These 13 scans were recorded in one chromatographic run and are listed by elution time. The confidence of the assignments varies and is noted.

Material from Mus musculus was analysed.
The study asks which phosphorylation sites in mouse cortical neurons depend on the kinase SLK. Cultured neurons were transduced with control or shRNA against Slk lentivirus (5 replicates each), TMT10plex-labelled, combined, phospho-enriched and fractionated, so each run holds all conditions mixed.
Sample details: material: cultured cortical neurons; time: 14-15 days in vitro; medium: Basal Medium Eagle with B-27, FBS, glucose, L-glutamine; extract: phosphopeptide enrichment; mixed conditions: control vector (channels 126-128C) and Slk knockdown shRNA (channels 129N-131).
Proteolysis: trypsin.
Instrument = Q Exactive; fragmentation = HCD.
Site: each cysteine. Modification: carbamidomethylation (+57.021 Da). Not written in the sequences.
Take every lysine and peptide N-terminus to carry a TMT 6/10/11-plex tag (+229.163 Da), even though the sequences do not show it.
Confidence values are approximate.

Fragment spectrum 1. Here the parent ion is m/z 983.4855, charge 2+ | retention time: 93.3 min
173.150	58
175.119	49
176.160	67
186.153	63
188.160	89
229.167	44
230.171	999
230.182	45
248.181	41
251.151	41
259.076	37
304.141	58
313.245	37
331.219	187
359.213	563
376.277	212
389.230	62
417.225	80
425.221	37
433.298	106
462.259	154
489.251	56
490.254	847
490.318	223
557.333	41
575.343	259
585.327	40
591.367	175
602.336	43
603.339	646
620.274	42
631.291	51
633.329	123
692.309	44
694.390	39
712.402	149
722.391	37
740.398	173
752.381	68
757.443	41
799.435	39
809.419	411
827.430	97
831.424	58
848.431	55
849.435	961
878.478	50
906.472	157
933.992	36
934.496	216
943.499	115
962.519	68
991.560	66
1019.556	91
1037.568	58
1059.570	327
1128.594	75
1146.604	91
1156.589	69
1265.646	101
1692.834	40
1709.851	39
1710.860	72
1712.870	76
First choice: EMLHS[Phospho]PLPCTGGK via the M+1 peak (prob. 80%); or EMLHSPLPCT[Phospho]GGK via the M+1 peak (prob. 10%)
The doubt is over which residue is modified.
Labelled peaks, assuming the first:
230.171  intact tag
251.151  int LH
331.219  a1
359.213  b1
376.277  y1
433.298  y2
462.259  a2
490.254  b2
490.318  y3
575.343  a3
585.327  b3-H2O
591.367  y4
603.339  b3
712.402  a4
722.391  b4-H2O
740.398  b4
809.419  b5-H3PO4
831.424  y6-NH3
906.472  b6-H3PO4
1019.556  b7-H3PO4

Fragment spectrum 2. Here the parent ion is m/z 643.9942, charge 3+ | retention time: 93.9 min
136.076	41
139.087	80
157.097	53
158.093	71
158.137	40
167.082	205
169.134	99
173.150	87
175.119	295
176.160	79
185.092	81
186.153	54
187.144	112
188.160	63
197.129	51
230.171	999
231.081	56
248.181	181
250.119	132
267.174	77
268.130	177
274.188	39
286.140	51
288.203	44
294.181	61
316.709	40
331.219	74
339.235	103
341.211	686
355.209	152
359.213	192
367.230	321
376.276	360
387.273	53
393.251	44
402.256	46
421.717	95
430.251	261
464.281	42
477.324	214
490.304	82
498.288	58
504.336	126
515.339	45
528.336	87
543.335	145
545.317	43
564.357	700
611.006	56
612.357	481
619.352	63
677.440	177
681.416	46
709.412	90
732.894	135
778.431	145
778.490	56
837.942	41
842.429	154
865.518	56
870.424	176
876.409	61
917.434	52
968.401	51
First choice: EALS[Phospho]PCPSTISTK via the M+1 peak (prob. 90%)
Chemical formula: C74[13C]8H140N17[15N]2O29PS
Calculated mass: 1927.9732 Da
Labelled peaks:
230.171  intact tag
268.130  int PST-H2O
286.140  int PST
331.219  a1
359.213  b1
376.276  y1
402.256  a2
430.251  b2
477.324  y2
515.339  a3
543.335  b3
564.357  y3
611.006  prec-H3PO4+++
612.357  b4-H3PO4
677.440  y4
709.412  b5-H3PO4
778.490  y5
865.518  y6

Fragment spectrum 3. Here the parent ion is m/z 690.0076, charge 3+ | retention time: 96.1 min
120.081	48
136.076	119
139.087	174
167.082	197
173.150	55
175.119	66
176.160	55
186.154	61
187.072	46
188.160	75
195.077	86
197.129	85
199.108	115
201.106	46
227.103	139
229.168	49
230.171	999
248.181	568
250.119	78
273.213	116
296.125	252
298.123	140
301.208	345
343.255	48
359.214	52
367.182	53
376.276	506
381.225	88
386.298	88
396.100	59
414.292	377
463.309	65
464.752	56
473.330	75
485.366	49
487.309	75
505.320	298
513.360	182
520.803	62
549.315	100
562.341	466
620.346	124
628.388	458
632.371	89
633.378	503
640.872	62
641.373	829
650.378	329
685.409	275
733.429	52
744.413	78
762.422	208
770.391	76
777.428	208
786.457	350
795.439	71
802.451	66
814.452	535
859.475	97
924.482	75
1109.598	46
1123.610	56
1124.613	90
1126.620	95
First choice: ALVN[Deamidated]GEPMS[Phospho]PEAGEK (prob. 90%)
Chemical formula: C80[13C]8H145N18[15N]2O32PS
Calculated mass: 2067.0001 Da
Labelled peaks:
187.072  int GE
199.108  int EP-CO
227.103  int EP
230.171  intact tag
273.213  a1
301.208  b1
376.276  y1
386.298  a2
396.100  int PMS[Phospho]
414.292  b2
464.752  y7-H3PO4++
485.366  a3
487.309  y2-H2O
505.320  y2
513.360  b3
562.341  y3
628.388  b4
633.378  y4
685.409  b5
744.413  y5-H2O
762.422  y5
786.457  a6
814.452  b6
859.475  y6

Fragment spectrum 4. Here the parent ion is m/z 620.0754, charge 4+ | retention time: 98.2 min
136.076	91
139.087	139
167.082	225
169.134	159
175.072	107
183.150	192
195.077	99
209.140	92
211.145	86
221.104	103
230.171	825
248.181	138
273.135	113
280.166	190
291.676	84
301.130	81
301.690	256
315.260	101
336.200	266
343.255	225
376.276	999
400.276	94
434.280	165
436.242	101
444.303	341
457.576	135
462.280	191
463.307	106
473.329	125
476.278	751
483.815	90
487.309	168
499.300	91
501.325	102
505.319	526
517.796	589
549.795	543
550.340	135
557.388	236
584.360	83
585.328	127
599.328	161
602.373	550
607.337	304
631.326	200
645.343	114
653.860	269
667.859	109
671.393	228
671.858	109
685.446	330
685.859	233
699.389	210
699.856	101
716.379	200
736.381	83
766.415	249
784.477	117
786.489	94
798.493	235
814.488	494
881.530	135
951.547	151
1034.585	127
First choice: LTIQEHM[Oxidation]YHVPLS[Phospho]PEK via the M+1 peak (prob. 99%)
Chemical formula: C103[13C]8H177N24[15N]2O33PS
Calculated mass: 2475.2639 Da
Labelled peaks:
136.076  imm(Y)
183.150  int PL-CO
211.145  int PL
230.171  intact tag
273.135  int YH-CO
301.130  int YH
301.690  y3++
315.260  a1
336.200  y4-H3PO4++
343.255  b1
376.276  y1
444.303  b2
476.278  b6++
487.309  y2-H2O
505.319  y2
549.795  b7++
557.388  b3
584.360  y3-H2O
602.373  y3
631.326  b8++
671.393  y4-H3PO4
685.446  b4
699.856  b9++
784.477  y5-H3PO4
786.489  a5
814.488  b5
881.530  y6-H3PO4
951.547  b6
1034.585  b7-CH4SO

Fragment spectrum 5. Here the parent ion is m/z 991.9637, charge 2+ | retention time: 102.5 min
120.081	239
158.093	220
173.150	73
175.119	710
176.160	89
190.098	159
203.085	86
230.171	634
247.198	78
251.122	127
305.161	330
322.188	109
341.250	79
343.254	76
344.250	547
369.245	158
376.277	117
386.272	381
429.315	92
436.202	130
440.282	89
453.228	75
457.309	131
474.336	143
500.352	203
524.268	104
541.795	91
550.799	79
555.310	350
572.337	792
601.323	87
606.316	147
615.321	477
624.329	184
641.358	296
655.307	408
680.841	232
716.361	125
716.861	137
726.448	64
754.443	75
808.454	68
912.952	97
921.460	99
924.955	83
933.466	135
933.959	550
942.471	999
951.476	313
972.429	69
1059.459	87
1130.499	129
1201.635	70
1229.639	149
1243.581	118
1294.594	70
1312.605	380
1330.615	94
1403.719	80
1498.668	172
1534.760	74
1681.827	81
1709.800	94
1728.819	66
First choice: RADS[Phospho]LASSTEMAMFR via the M+1 peak (prob. 99%)
Chemical formula: C76[13C]4H134N22[15N]O29PS2
Calculated mass: 1980.9001 Da
Labelled peaks:
120.081  imm(F)
158.093  y1-NH3
175.119  y1
203.085  int MA
230.171  intact tag
305.161  y2-NH3
322.188  y2
386.272  b1
429.315  a2
436.202  y3-NH3
440.282  b2-NH3
453.228  y3
457.309  b2
524.268  y4
550.799  b9-H3PO4++
555.310  b3-NH3
572.337  b3
615.321  b10-H3PO4++
641.358  b4-H3PO4
655.307  y5
680.841  b11-H3PO4++
716.361  b12-H3PO4++
716.861  b12-H3PO4++ 13C
754.443  b5-H3PO4
942.471  prec-H3PO4++
972.429  y8
1059.459  y9
1130.499  y10
1229.639  b10-H3PO4
1243.581  y11
1312.605  y12-H3PO4
1498.668  y14-H3PO4

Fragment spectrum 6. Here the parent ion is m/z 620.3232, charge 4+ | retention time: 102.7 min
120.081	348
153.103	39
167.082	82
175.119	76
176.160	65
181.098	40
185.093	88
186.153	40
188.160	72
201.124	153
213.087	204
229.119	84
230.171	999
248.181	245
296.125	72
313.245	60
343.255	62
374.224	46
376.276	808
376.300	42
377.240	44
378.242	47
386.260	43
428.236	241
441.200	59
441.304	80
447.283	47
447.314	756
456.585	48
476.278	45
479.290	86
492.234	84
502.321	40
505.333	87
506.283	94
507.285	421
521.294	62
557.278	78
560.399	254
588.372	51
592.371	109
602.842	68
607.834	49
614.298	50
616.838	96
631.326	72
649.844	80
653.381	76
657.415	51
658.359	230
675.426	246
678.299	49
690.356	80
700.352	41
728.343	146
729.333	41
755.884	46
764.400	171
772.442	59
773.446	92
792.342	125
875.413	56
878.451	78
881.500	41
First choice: M[Oxidation]DEGNFKT[Phospho]PDIDLAK via the M+1 peak (prob. 99%)
Chemical formula: C97[13C]12H177N21[15N]3O36PS
Calculated mass: 2476.2529 Da
Labelled peaks:
120.081  imm(F)
230.171  intact tag
376.276  y1
428.236  b2-CH4SO
441.200  int PDID
447.314  y2
492.234  b2
557.278  b3-CH4SO
560.399  y3
614.298  b4-CH4SO
657.415  y4-H2O
675.426  y4
678.299  b4
690.356  b8-H3PO4++
728.343  b5-CH4SO
792.342  b5
875.413  b6-CH4SO

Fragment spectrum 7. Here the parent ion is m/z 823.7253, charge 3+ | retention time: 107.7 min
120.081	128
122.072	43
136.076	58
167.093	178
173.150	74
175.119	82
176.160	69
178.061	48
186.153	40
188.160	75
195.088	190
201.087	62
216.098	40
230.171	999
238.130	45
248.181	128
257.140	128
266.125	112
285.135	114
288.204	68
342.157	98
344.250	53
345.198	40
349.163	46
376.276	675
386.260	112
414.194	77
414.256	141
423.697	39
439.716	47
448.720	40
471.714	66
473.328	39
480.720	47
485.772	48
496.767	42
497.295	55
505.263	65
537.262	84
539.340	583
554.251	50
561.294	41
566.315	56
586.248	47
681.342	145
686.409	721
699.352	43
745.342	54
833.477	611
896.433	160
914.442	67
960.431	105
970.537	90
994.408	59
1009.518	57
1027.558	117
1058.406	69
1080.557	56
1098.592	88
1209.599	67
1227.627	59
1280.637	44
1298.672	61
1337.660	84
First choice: PSM[Oxidation]S[Phospho]DTNLAEAGHFFYK (prob. 90%); or PSM[Oxidation]SDT[Phospho]NLAEAGHFFYK (prob. 10%)
The doubt is over which residue is modified.
Chemical formula: C102[13C]8H164N23[15N]2O35PS
Calculated mass: 2468.1489 Da
Labelled peaks, assuming the first:
120.081  imm(F)
136.076  imm(Y)
167.093  int GH-CO
195.088  int GH
201.087  int AE
216.098  int TN
230.171  intact tag
257.140  int HF-CO
266.125  int AGH
285.135  int HF
342.157  int GHF
376.276  y1
386.260  a2
414.256  b2
485.772  y5++
497.295  b3-CH4SO
539.340  y2
561.294  b3
686.409  y3
745.342  b5-H3PO4
833.477  y4
960.431  b7-H3PO4
970.537  y5
994.408  b7-CH4SO
1027.558  y6
1058.406  b7
1098.592  y7
1227.627  y8
1298.672  y9

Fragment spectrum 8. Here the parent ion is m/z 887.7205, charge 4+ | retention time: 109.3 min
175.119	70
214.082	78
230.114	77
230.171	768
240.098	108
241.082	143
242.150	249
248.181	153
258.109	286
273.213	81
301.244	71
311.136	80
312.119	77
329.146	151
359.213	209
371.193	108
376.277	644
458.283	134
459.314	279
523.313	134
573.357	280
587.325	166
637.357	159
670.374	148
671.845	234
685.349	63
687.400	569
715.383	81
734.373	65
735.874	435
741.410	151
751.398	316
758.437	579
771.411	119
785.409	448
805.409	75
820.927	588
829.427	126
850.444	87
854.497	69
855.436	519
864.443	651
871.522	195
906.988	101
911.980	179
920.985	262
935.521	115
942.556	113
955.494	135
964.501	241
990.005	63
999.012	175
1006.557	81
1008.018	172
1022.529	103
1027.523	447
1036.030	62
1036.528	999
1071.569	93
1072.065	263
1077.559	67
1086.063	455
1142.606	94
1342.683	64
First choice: EVEQNLERDQVASLSSGVIQEALANNM[Oxidation]K via the M+1 peak (prob. 98%)
Chemical formula: C143[13C]8H254N40[15N]2O53S
Calculated mass: 3545.8401 Da
Labelled peaks:
230.114  int EQ-CO
230.171  intact tag
240.098  int EQ-H2O
242.150  int IQ
258.109  int EQ
311.136  int QEA-H2O
329.146  int QEA
359.213  b1
371.193  int IQE
376.277  y1
458.283  b2
459.314  y2-CH4SO
523.313  y2
573.357  y3-CH4SO
587.325  b3
637.357  y3
671.845  b9++
687.400  y4-CH4SO
715.383  b4
734.373  y4-NH3
735.874  b10++
751.398  y4
758.437  y5-CH4SO
785.409  b11++
805.409  y5-NH3
820.927  b12++
829.427  b5
855.436  b13-H2O++
864.443  b13++
871.522  y6-CH4SO
911.980  b14-H2O++
920.985  b14++
935.521  y6
942.556  y7-CH4SO
955.494  b15-H2O++
964.501  b15++
999.012  b16-H2O++
1006.557  y7
1008.018  b16++
1027.523  b17-H2O++
1036.528  b17++
1077.559  b18-NH3++
1086.063  b18++
1142.606  b19++
1342.683  b9

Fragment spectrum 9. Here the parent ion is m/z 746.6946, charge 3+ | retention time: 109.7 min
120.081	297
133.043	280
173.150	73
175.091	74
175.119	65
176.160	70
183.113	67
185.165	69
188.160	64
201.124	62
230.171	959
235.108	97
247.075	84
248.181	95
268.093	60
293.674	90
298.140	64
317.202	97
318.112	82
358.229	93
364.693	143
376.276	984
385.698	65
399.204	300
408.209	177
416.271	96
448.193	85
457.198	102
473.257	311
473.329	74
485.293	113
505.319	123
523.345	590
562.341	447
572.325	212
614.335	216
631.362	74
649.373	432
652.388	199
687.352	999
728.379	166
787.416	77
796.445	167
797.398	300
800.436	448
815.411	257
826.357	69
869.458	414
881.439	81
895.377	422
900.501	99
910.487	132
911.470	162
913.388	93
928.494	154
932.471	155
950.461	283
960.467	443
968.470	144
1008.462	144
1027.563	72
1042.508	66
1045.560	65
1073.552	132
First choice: QDVDLCLVSS[Phospho]CEFK (prob. 70%); or QDVDLCLVS[Phospho]SCEFK (prob. 30%)
The doubt is over which residue is modified.
Labelled peaks, assuming the first:
120.081  imm(F)
133.043  imm(C(cam))
230.171  intact tag
358.229  b1
376.276  y1
473.257  b2
523.345  y2
572.325  b3
652.388  y3
687.352  b4
800.436  b5
881.439  y5-H3PO4
932.471  a6
960.467  b6
968.470  y6-H3PO4
1045.560  a7
1073.552  b7
Further peaks fit a co-eluting peptide: SVS[Phospho]ENSLVAMDFSGEK (3+), giving b2 416.271, y2 505.319, y3 562.341, y4 649.373, y5 796.445, b5 826.357, y6 911.470, b6 913.388, y7 1042.508

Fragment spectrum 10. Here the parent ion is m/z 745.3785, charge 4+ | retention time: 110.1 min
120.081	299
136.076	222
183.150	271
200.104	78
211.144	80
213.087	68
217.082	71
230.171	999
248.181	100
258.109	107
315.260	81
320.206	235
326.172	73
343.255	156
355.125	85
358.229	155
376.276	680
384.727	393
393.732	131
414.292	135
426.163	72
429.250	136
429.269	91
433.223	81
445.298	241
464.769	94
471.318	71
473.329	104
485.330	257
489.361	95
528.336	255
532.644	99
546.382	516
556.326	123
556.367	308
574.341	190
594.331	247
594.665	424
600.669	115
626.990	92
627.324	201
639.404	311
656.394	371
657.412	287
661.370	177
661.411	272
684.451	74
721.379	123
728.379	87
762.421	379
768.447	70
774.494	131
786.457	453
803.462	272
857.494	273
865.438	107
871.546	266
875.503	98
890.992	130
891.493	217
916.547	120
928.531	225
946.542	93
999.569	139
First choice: IAAATEAAAQENASEYLAITSES[Phospho]K via the M+1 peak (prob. 95%)
Chemical formula: C119[13C]8H208N29[15N]2O48P
Calculated mass: 2976.4735 Da
Labelled peaks:
136.076  imm(Y)
230.171  intact tag
315.260  a1
343.255  b1
376.276  y1
414.292  b2
445.298  y2-H3PO4
485.330  b3
556.367  b4
574.341  y3-H3PO4
639.404  b5-H2O
657.412  b5
661.370  y4-H3PO4
762.421  y5-H3PO4
768.447  b6-H2O
786.457  b6
857.494  b7
875.503  y6-H3PO4
928.531  b8
946.542  y7-H3PO4
999.569  b9

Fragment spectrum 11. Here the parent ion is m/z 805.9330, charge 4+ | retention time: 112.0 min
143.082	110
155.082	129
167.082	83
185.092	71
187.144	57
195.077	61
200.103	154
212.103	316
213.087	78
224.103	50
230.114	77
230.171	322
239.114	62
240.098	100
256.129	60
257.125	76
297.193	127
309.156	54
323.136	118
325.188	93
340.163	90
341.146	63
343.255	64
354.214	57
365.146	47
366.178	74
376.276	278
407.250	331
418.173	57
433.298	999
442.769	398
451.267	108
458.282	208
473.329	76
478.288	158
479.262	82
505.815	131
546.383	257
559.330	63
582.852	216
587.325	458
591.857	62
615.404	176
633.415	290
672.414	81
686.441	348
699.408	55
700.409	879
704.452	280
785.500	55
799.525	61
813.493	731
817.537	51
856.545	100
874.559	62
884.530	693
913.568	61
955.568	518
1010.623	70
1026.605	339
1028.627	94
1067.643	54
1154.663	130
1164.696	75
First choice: LDEILAAAQQTISASESPGPGGLAS[Phospho]LGK via the M+1 peak (prob. 40%); or LDEILAAAQQTISASES[Phospho]PGPGGLASLGK via the M+1 peak (prob. 35%); or LDEILAAAQQT[Phospho]ISASESPGPGGLASLGK via the M+1 peak (prob. 10%); or LDEILAAAQQTIS[Phospho]ASESPGPGGLASLGK via the M+1 peak (prob. 10%)
The doubt is over which residue is modified.
Labelled peaks, assuming the first:
143.082  int AA
155.082  int PG
167.082  int SP-H2O
185.092  int SP
200.103  int AQ
212.103  int GPG
230.114  int QT
230.171  intact tag
257.125  int QQ
309.156  int PGPG
325.188  int PGGL
343.255  b1
366.178  int PGPGG
376.276  y1
433.298  y2
458.282  b2
479.262  int PGPGGL
505.815  y9-H3PO4++
546.383  y3
559.330  a3
582.852  y11-H3PO4++
587.325  b3
615.404  y4-H3PO4
672.414  a4
686.441  y5-H3PO4
700.409  b4
785.500  a5
799.525  y6-H3PO4
813.493  b5
856.545  y7-H3PO4
884.530  b6
913.568  y8-H3PO4
955.568  b7
1010.623  y9-H3PO4
1026.605  b8
1067.643  y10-H3PO4
1154.663  b9
1164.696  y11-H3PO4

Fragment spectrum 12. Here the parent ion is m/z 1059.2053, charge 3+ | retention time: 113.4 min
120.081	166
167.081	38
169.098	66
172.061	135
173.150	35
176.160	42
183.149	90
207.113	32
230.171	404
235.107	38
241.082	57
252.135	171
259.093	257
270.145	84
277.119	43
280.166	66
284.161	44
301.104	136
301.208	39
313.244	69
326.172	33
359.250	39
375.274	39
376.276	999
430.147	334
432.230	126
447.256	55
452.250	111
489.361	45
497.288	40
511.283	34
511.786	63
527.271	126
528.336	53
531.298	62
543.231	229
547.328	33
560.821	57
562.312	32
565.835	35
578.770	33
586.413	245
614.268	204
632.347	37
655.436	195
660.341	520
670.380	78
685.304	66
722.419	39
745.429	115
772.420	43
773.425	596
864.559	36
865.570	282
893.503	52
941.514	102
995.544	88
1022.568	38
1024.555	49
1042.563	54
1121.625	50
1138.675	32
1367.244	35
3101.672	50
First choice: SDVEIPATVTAFSFEDDSAPLS[Phospho]PLK via the M+1 peak (prob. 99%)
Chemical formula: C134[13C]8H223N28[15N]2O49P
Calculated mass: 3173.5827 Da
Labelled peaks:
120.081  imm(F)
169.098  int PA
207.113  int FS-CO
230.171  intact tag
235.107  int FS
252.135  int PAT-H2O
270.145  int PAT
277.119  int FE
359.250  y1-NH3
376.276  y1
432.230  b2
489.361  y2
531.298  b3
586.413  y3
632.347  a4
655.436  y4-H3PO4
660.341  b4
745.429  a5
773.425  b5
865.570  y6-H3PO4
941.514  b7
1024.555  b8-H2O
1042.563  b8
1121.625  y8
1138.675  y9-H3PO4

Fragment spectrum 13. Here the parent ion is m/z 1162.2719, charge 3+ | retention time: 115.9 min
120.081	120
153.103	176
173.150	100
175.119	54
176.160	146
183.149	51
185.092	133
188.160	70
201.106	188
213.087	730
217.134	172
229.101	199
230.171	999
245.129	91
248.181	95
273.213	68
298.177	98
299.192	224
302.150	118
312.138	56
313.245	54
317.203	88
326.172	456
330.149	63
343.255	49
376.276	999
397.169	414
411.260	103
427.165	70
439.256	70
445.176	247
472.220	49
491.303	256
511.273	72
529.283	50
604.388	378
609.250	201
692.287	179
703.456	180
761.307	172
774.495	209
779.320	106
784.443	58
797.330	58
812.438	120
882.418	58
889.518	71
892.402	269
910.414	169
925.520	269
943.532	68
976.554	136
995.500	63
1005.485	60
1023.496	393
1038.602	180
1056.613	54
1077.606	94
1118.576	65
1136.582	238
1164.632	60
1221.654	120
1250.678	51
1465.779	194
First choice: S[Phospho]PDTSLLLPDLLPMTDPFGSTSDAVIDK via the M+1 peak (prob. 90%)
Chemical formula: C146[13C]8H250N31[15N]2O53PS
Calculated mass: 3482.7549 Da
Labelled peaks:
120.081  imm(F)
185.092  int PD-CO
201.106  int PM-CO
213.087  int PD
217.134  int PF-CO
229.101  int PM
230.171  intact tag
245.129  int PF
302.150  int PFG
312.138  int PMT-H2O
326.172  int LPD
330.149  int PMT
376.276  y1
397.169  b1
439.256  int LLPD
445.176  int PMTD
491.303  y2
511.273  b3-H3PO4
604.388  y3
609.250  b3
692.287  b4-H2O
703.456  y4
774.495  y5
779.320  b5-H2O
797.330  b5
812.438  b6-H3PO4
882.418  a6
889.518  y6
892.402  b6-H2O
910.414  b6
925.520  b7-H3PO4
976.554  y7
995.500  a7
1005.485  b7-H2O
1023.496  b7
1038.602  b8-H3PO4
1077.606  y8
1118.576  b8-H2O
1136.582  b8
1164.632  y9
1221.654  y10
1250.678  b10-H3PO4
1465.779  y12